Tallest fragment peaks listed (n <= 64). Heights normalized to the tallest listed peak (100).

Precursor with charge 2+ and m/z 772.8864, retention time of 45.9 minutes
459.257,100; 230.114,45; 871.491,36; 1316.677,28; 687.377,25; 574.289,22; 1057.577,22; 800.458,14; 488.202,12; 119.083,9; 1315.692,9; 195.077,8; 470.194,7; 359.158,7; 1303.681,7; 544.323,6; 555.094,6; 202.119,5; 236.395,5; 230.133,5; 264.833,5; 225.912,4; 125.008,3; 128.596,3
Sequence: TQEEWALLDPSQK
Estimated probability: 99%
Chemical formula: C68H105N17O24 | Calculated monoisotopic mass: 1543.7518 Da | Mass error: +4.1 ppm | Measured neutral mass: 1543.758 Da
Annotation:
ion	m/z
y4	459.257
y5	574.289
y6	687.377
y7	800.458
y8	871.491
y9	1057.577
b2	230.114
b3	359.158
b4	488.202
b4-H2O	470.194
a2	202.119

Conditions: The analysed material came from Homo sapiens. Precursor fragmentation: HCD.